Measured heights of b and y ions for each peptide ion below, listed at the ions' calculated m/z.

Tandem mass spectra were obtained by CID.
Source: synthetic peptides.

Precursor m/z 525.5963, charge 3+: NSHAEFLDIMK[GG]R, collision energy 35
  548.2973: 100 y(3)
  514.2458: 49 b(9)++
  417.2568: 47 y(2)
  776.4083: 40 y(5)
  914.4003: 40 b(8)
  331.1943: 34 y(4)++
  687.3533: 30 y(10)++
  661.3814: 27 y(4)
  686.2892: 27 b(6)
  457.7038: 26 b(8)++
  388.7078: 20 y(5)++
  518.7841: 18 y(7)++
  730.8694: 15 y(11)++
  799.3734: 15 b(7)
  700.8350: 12 b(11)++
  400.1903: 11 b(7)++
  445.2498: 10 y(6)++
  1027.4844: 9 b(9)
  274.6523: 8 y(3)++
  539.2208: 8 b(5)
  618.8239: 7 y(9)++
  579.7661: 6 b(10)++
  175.1190: 5 y(1)
  343.6483: 3 b(6)++
  583.3054: 3 y(8)++
  202.0822: 2 b(2)
  339.1411: 2 b(3)
  410.1783: 2 b(4)
  1158.5248: 2 b(10)

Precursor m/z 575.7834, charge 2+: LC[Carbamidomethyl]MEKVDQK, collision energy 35
  876.3954: 100 b(7)
  877.4448: 69 y(7)
  275.1714: 23 y(2)
  519.2413: 23 y(8)++
  274.1220: 13 b(2)
  746.4043: 10 y(6)
  617.3617: 8 y(5)
  761.3685: 8 b(6)
  1004.4540: 8 b(8)
  390.1983: 6 y(3)
  489.2667: 6 y(4)
  534.2051: 5 b(4)
  439.2260: 3 y(7)++
  405.1625: 2 b(3)
  662.3000: 2 b(5)

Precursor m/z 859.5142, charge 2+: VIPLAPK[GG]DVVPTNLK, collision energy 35
  753.4379: 100 y(13)++
  612.8510: 17 y(10)++
  1224.6947: 14 y(10)
  572.3402: 10 y(5)
  648.3695: 10 y(11)++
  1295.7318: 4 y(11)
  494.3337: 3 b(5)
  1146.6881: 3 b(10)
  573.8477: 2 b(10)++
  671.4086: 2 y(6)
  809.9800: 2 y(14)++
  770.4771: 1 y(7)
  885.5040: 1 y(8)
  1505.8687: 1 y(13)

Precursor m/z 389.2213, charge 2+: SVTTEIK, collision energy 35
  591.3348: 100 y(5)
  187.1077: 31 b(2)
  260.1969: 3 y(2)
  490.2871: 3 y(4)
  288.1554: 2 b(3)
  631.3297: 1 b(6)

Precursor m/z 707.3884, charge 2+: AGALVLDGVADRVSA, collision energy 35
  662.8646: 100 b(14)++
  569.8144: 89 b(12)++
  619.3486: 75 b(13)++
  618.3206: 38 y(6)
  671.8699: 24 y(14)++
  640.3665: 20 b(7)
  1138.6215: 16 b(12)
  1237.6899: 15 b(13)
  1002.5214: 14 y(10)
  774.4105: 12 y(8)
  889.4374: 12 y(9)
  525.3395: 10 b(6)
  547.2834: 10 y(5)
  412.2554: 7 b(5)
  867.4935: 7 b(10)
  796.4564: 6 b(9)
  432.2565: 5 y(4)
  607.8406: 5 y(12)++
  643.3591: 5 y(13)++
  982.5204: 5 b(11)
  697.3879: 4 b(8)
  1101.5898: 4 y(11)
  313.1870: 3 b(4)
  551.2986: 3 y(11)++
  717.3890: 3 y(7)
  276.1554: 2 y(3)

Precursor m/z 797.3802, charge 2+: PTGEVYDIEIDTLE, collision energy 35
  875.4146: 100 b(8)
  719.3458: 94 y(6)
  1004.4571: 23 b(9)
  1117.5411: 23 b(10)
  590.3032: 16 y(5)
  1333.6158: 12 b(12)
  647.3035: 11 b(6)
  477.2191: 9 y(4)
  762.3304: 9 b(7)
  1110.5201: 8 y(9)
  832.4299: 6 y(7)
  947.4568: 6 y(8)
  484.2402: 5 b(5)
  1232.5681: 5 b(11)
  1446.6998: 5 b(13)
  261.1445: 3 y(2)
  385.1718: 2 b(4)

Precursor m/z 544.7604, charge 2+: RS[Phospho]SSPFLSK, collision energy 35
  234.1448: 100 y(2)
  855.3760: 83 b(7)
  591.3501: 81 y(5)
  765.4141: 61 y(7)
  742.2920: 53 b(6)
  498.1708: 52 b(4)
  324.1068: 50 b(2)
  347.2289: 49 y(3)
  494.2973: 41 y(4)
  471.7077: 32 b(8)++
  339.6947: 24 y(6)++
  428.1917: 24 b(7)++
  942.4081: 20 b(8)
  371.6496: 18 b(6)++
  466.7099: 18 y(8)++
  678.3821: 18 y(6)
  296.1787: 15 y(5)++
  298.1154: 14 b(5)++
  411.1388: 12 b(3)
  383.2107: 11 y(7)++
  595.2236: 9 b(5)
  249.5890: 4 b(4)++
  932.4125: 4 y(8)

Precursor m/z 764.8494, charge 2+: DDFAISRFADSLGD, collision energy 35
  698.3306: 100 b(13)++
  669.8199: 95 b(12)++
  1023.4894: 68 b(9)
  967.4479: 42 y(9)
  1138.5164: 40 b(10)
  613.2778: 35 b(11)++
  1225.5483: 33 b(11)
  805.3839: 27 b(7)
  724.3148: 26 y(7)
  506.2093: 24 y(5)
  562.2507: 20 b(5)
  707.3359: 19 y(13)++
  952.4523: 19 b(8)
  649.8224: 18 y(12)++
  577.2464: 17 y(6)
  391.1823: 15 y(4)
  449.1667: 15 b(4)
  1080.5320: 13 y(10)
  649.2828: 10 b(6)
  880.4159: 9 y(8)
  1338.6324: 9 b(12)
  304.1503: 8 y(3)
  378.1296: 6 b(3)
  1151.5691: 6 y(11)
  484.2276: 4 y(9)++
  512.2484: 4 b(9)++
  569.7618: 4 b(10)++
  403.1956: 3 b(7)++
  576.2882: 3 y(11)++
  1298.6376: 3 y(12)
  476.7298: 2 b(8)++

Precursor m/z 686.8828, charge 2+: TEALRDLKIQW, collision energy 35
  927.5258: 100 b(8)
  1040.6099: 89 b(9)
  571.3198: 72 b(5)
  799.4308: 69 b(7)
  584.8379: 53 b(10)++
  333.1557: 30 y(2)
  520.8086: 27 b(9)++
  574.3348: 21 y(4)
  446.2398: 15 y(3)
  231.0975: 10 b(2)
  302.1347: 10 b(3)
  802.4457: 8 y(6)
  958.5469: 6 y(7)
  1168.6685: 6 b(10)
  464.2665: 5 b(8)++
  636.3589: 5 y(10)++
  1142.6681: 5 y(9)
  205.0972: 4 y(1)
  479.7771: 4 y(7)++
  536.3191: 4 y(8)++
  415.2187: 3 b(4)
  1071.6310: 3 y(8)
  686.3468: 1 b(6)

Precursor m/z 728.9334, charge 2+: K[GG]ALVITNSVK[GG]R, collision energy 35
  931.5320: 100 y(7)
  818.4479: 71 y(6)
  1030.6003: 58 y(8)
  526.3348: 48 b(4)
  1143.6844: 46 y(9)
  639.4188: 44 b(5)
  427.2664: 31 b(3)
  717.4002: 18 y(5)
  314.1823: 14 b(2)
  603.3573: 12 y(4)
  417.2568: 11 y(2)
  1282.7478: 11 b(10)
  516.3253: 6 y(3)
  740.4665: 6 b(6)
  409.7276: 5 y(6)++
  854.5094: 5 b(7)
  1040.6099: 4 b(9)
  370.7369: 3 b(6)++
  941.5414: 3 b(8)
  1214.7216: 3 y(10)
  572.3458: 2 y(9)++
  466.2696: 1 y(7)++